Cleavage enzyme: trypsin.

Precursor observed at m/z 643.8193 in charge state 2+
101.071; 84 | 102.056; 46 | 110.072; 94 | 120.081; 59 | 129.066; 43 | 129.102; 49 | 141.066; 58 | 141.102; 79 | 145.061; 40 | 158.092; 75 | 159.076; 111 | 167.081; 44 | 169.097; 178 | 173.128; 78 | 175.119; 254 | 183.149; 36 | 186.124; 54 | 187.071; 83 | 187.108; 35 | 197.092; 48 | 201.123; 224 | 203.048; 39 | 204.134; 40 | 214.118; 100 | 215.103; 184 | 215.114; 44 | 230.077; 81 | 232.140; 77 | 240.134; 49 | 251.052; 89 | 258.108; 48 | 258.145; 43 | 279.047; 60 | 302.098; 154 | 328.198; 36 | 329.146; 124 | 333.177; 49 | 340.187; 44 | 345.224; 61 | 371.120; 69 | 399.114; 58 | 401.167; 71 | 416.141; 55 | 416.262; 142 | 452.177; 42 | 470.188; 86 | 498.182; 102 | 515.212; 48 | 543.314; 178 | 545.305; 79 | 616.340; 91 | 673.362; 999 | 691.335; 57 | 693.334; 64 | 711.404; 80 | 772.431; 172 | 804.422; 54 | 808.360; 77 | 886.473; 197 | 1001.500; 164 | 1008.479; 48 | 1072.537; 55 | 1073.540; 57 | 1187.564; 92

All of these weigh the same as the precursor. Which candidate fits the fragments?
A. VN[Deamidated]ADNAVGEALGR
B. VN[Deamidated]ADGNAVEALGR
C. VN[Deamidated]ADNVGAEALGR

(C)

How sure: 99%
Ion assignments: 101.071 is int GA-CO, 102.056 is imm. E, 129.066 is int GA, 158.092 is y1-NH3+, 159.076 is int N[Deamidated]A-CO, 175.119 is y1+, 186.124 is int NV-CO, 187.071 is int N[Deamidated]A, 187.108 is a2+, 197.092 is b2-H2O+, 214.118 is int NV, 215.103 is b2+, 215.114 is y2-NH3+, 230.077 is int DN, 232.140 is y2+, 258.108 is int GAE, 258.145 is a3+, 302.098 is int N[Deamidated]AD, 328.198 is y3-NH3+, 329.146 is int DNV, 345.224 is y3+, 401.167 is b4+, 416.141 is int N[Deamidated]ADN, 416.262 is y4+, 498.182 is b5-NH3+, 515.212 is b5+, 545.305 is y5+, 616.340 is y6+, 673.362 is y7+, 772.431 is y8+, 886.473 is y9+, 1001.500 is y10+, 1072.537 is y11+, 1073.540 is y11+ isotope, 1187.564 is y12+